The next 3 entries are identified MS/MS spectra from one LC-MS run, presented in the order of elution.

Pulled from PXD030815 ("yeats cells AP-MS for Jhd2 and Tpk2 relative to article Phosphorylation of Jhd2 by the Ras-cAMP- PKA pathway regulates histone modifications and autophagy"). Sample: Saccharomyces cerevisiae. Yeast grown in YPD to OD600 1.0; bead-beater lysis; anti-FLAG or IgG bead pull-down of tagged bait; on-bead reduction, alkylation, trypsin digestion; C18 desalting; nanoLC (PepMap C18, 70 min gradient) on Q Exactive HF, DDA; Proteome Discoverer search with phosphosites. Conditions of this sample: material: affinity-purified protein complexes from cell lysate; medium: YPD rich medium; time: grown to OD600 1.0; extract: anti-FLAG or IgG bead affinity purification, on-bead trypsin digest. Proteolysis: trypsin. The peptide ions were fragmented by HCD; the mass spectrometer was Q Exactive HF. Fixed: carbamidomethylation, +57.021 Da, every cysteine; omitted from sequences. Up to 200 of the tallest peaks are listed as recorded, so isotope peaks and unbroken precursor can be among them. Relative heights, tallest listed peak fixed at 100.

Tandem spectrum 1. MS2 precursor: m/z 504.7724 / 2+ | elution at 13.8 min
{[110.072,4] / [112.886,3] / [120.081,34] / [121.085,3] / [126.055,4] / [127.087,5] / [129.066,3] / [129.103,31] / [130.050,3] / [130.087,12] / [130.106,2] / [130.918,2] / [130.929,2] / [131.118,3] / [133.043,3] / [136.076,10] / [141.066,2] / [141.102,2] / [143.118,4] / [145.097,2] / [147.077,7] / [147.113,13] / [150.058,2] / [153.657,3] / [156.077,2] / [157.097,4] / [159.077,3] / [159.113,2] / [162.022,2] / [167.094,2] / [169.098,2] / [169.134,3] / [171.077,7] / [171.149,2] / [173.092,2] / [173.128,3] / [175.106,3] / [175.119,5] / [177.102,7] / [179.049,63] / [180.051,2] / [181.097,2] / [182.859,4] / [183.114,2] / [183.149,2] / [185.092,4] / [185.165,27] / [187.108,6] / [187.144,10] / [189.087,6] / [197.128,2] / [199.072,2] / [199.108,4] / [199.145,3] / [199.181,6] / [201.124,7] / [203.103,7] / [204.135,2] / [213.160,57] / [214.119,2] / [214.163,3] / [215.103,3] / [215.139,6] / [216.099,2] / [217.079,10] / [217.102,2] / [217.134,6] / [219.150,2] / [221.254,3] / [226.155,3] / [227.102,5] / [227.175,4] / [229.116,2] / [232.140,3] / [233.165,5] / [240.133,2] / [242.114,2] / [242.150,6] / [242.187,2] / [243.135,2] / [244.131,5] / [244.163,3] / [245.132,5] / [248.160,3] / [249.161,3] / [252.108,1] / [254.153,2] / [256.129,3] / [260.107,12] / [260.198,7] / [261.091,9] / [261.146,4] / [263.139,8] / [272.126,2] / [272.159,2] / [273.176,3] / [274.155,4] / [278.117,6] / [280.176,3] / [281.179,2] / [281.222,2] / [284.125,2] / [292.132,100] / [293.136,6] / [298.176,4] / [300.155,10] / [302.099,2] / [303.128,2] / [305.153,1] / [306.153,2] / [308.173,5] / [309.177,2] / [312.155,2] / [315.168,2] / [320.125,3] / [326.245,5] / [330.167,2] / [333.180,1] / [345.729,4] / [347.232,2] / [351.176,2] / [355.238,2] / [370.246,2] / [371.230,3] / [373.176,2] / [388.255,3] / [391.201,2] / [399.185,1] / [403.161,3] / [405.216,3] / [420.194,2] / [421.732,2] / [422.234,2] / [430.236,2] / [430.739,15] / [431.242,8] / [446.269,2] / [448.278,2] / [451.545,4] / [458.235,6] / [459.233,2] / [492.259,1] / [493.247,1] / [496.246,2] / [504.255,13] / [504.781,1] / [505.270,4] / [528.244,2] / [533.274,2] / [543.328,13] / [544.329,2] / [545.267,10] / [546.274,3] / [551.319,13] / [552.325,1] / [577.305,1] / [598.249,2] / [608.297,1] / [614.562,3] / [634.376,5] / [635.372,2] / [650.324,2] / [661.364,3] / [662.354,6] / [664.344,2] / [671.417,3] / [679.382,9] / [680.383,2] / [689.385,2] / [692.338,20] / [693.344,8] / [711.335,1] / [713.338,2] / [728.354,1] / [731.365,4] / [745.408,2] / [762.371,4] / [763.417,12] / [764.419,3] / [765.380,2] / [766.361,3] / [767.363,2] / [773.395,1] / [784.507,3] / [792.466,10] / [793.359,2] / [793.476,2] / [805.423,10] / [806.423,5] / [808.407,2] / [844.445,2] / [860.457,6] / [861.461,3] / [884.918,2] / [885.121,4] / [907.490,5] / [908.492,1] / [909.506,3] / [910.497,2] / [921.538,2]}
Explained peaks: 147.113 -> y1, 260.198 -> y2, 388.255 -> y3, 551.319 -> y4, 679.382 -> y5, 792.466 -> y6, 907.490 -> y7, 217.079 -> b2, 330.167 -> b3, 129.103 -> y1-H2O, 130.087 -> y1-NH3, 242.187 -> y2-H2O, 370.246 -> y3-H2O, 371.230 -> y3-NH3, 662.354 -> y5-NH3, 199.072 -> b2-H2O, 312.155 -> b3-H2O, 189.087 -> a2, 136.076 -> imm. Y, 130.106 -> y1-H2O isotope, 552.325 -> y4 isotope, 680.383 -> y5 isotope, 793.476 -> y6 isotope, 908.492 -> y7 isotope
Plausible peptides:
1. TDLQYQLK [highly likely]
Monoisotopic mass: 1007.5288 Da | Mass error: +1.5 ppm | Matched intensity: 15% | Residues the ladder does not order: none

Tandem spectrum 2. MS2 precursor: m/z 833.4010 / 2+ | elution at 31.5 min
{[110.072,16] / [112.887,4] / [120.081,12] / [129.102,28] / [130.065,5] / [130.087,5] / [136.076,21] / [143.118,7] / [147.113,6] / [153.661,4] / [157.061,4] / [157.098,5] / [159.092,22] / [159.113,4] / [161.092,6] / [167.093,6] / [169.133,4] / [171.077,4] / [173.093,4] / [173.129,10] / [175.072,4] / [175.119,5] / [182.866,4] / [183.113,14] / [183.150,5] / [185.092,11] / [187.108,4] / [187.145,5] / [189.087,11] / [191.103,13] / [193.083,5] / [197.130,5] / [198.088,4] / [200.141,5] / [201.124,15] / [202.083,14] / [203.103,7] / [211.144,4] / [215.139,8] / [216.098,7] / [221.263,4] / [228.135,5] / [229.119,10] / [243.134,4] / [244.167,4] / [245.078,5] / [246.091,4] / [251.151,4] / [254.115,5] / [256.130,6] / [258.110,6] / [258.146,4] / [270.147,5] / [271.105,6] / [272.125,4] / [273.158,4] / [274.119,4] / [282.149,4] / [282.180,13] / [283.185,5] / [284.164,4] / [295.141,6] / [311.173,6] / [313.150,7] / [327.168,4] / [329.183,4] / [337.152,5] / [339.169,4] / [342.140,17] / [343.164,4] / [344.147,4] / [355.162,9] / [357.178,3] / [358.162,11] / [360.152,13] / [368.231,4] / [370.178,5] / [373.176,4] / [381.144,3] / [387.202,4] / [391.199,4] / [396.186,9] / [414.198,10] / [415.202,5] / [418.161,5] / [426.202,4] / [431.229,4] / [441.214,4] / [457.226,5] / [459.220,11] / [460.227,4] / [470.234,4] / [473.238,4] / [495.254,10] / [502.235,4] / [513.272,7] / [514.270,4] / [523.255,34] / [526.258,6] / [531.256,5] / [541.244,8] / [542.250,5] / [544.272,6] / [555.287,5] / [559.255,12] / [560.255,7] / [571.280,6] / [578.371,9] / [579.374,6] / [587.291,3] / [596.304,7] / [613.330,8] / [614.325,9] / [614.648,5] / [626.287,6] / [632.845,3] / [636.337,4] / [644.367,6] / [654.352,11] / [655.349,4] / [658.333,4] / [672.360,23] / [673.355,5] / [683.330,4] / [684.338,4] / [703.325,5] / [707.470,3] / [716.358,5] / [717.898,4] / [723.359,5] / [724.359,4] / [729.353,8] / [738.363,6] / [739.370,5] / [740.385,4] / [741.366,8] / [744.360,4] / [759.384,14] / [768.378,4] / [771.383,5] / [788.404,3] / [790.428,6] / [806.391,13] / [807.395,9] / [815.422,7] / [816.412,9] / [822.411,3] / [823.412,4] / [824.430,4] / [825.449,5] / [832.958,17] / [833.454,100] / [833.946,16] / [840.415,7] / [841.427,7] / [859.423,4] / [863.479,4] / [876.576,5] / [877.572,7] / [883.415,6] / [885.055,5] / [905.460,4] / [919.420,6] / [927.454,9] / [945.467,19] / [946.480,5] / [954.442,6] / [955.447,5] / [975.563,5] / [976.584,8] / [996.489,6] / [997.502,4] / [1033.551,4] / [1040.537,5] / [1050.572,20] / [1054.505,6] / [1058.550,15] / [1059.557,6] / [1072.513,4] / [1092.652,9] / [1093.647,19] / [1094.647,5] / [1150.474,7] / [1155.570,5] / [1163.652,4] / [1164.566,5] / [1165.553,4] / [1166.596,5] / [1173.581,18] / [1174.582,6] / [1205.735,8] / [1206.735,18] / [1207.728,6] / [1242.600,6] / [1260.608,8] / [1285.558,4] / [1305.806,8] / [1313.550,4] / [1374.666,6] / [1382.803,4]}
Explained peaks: 191.103 -> y2, 200.141 -> b2, 329.183 -> b3, 672.360 -> b6, 759.384 -> b7, 945.467 -> b8, 473.238 -> b8++, 1058.550 -> b9, 1173.581 -> b10, 587.291 -> b10++, 1260.608 -> b11, 1374.666 -> b12, 738.363 -> b13++, 173.093 -> y2-H2O, 703.325 -> y7-H2O, 183.113 -> b2-NH3, 311.173 -> b3-H2O, 654.352 -> b6-H2O, 741.366 -> b7-H2O, 927.454 -> b8-H2O, 1040.537 -> b9-H2O, 1155.570 -> b10-H2O, 1242.600 -> b11-H2O, 729.353 -> b13-H2O++, 644.367 -> a6, 387.202 -> ISW internal, 415.202 -> WLD internal, 159.092 -> imm. W, 655.349 -> b6-H2O isotope, 1059.557 -> b9 isotope, 1174.582 -> b10 isotope
Plausible peptides:
1. KAEETISWLDSNTTA [almost certain]
Monoisotopic mass: 1664.7893 Da | Mass error: -1.1 ppm | Matched intensity: 18% | Residues the ladder does not order: K1-A2, E4-I6, T14-A15

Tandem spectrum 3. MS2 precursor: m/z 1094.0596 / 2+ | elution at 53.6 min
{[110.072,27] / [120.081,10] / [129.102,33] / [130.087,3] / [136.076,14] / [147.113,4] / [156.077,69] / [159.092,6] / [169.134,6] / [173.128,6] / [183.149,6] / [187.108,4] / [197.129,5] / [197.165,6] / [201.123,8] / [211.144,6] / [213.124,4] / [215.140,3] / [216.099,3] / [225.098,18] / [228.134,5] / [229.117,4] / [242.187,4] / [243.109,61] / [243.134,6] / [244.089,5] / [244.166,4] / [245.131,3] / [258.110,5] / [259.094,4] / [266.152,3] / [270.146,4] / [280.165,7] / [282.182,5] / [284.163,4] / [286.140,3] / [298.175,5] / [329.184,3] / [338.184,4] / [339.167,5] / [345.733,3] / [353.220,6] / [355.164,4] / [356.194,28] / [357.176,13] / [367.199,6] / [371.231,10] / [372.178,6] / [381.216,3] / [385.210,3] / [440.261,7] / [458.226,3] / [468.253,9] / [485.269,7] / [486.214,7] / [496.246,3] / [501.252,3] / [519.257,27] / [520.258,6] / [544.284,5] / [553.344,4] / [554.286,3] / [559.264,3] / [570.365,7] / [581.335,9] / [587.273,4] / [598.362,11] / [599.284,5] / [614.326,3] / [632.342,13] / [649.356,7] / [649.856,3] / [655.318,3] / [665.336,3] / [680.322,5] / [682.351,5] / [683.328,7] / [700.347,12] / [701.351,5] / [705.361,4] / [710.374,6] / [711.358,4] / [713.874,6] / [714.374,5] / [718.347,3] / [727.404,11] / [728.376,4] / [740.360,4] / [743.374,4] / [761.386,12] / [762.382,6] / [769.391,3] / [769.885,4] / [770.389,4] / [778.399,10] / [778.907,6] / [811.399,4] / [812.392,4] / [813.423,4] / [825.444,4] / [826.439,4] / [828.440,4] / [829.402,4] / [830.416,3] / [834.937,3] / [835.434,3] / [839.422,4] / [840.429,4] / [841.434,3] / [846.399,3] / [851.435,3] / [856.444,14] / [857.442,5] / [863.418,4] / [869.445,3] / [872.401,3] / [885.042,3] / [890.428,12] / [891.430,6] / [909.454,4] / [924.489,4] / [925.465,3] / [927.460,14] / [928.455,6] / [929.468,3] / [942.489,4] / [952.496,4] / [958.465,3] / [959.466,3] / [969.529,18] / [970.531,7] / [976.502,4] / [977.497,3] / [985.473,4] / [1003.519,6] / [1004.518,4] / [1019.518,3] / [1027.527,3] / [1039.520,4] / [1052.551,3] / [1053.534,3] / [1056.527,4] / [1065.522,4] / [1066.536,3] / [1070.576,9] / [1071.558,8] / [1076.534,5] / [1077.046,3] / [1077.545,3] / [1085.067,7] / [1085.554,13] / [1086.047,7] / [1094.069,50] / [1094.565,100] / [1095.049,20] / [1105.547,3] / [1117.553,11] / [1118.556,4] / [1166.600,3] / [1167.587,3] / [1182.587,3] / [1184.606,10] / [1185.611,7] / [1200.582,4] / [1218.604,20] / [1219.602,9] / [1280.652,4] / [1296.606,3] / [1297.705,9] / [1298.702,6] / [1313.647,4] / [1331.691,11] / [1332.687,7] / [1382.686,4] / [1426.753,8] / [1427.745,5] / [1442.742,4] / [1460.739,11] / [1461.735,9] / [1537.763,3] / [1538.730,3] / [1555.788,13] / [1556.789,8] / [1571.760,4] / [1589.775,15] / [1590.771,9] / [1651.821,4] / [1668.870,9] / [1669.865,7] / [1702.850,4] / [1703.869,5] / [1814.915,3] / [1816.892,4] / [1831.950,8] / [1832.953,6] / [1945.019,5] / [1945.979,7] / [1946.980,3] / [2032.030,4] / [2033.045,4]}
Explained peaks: 156.077 -> y1, 243.109 -> y2, 356.194 -> y3, 519.257 -> y4, 632.342 -> y5, 761.386 -> y6, 890.428 -> y7, 1003.519 -> y8, 1117.553 -> y9, 1218.604 -> y10, 1331.691 -> y11, 1460.739 -> y12, 1589.775 -> y13, 1702.850 -> y14, 1816.892 -> y15, 242.187 -> b2, 371.231 -> b3, 485.269 -> b4, 598.362 -> b5, 727.404 -> b6, 856.444 -> b7, 969.529 -> b8, 1070.576 -> b9, 1184.606 -> b10, 1297.705 -> b11, 649.356 -> b11++, 1426.753 -> b12, 713.874 -> b12++, 1555.788 -> b13, 778.399 -> b13++, 1668.870 -> b14, 834.937 -> b14++, 1831.950 -> b15, 1945.019 -> b16, 225.098 -> y2-H2O, 338.184 -> y3-H2O, 501.252 -> y4-H2O, 614.326 -> y5-H2O, 743.374 -> y6-H2O, 1200.582 -> y10-H2O, 1571.760 -> y13-H2O, 353.220 -> b3-H2O, 581.335 -> b5-NH3, 710.374 -> b6-NH3, 839.422 -> b7-NH3, 952.496 -> b8-NH3, 1166.600 -> b10-H2O, 1167.587 -> b10-NH3, 705.361 -> b12-NH3++, 1537.763 -> b13-H2O, 769.391 -> b13-H2O++, 769.885 -> b13-NH3++, 1814.915 -> b15-NH3, 570.365 -> a5, 1085.067 -> prec-H2O++, 1085.554 -> prec-NH3++, 1094.069 -> prec++, 173.128 -> LS-CO internal, 197.129 -> LT-H2O internal, 201.123 -> LS internal, 215.140 -> LT internal, 216.099 -> TN internal, 228.134 -> NL internal, 243.134 -> IE internal, 259.094 -> EE internal, 329.184 -> LTN internal, 339.167 -> IEN-H2O internal, 357.176 -> IEN internal, 372.178 -> LEE internal, 458.226 -> ELTN internal, 110.072 -> imm. H, 136.076 -> imm. Y, 520.258 -> y4 isotope, 649.856 -> b11++ isotope, 714.374 -> b12++ isotope, 770.389 -> b13-NH3++ isotope, 778.907 -> b13++ isotope, 835.434 -> b14++ isotope, 840.429 -> b7-NH3 isotope, 841.434 -> b7-NH3 2nd isotope, 857.442 -> b7 isotope, 891.430 -> y7 isotope, 970.531 -> b8 isotope, 1004.518 -> y8 isotope, 1086.047 -> prec-NH3++ isotope, 1094.565 -> prec++ isotope, 1118.556 -> y9 isotope, 1185.611 -> b10 isotope, 1219.602 -> y10 isotope, 1298.702 -> b11 isotope, 1332.687 -> y11 isotope, 1427.745 -> b12 isotope, 1461.735 -> y12 isotope, 1556.789 -> b13 isotope, 1590.771 -> y13 isotope, 1669.865 -> b14 isotope, 1832.953 -> b15 isotope
Plausible peptides:
1. KIENLEELTNLEELYLSH [almost certain]
Monoisotopic mass: 2186.1107 Da | Mass error: -2.8 ppm | Matched intensity: 67% | Residues the ladder does not order: K1-I2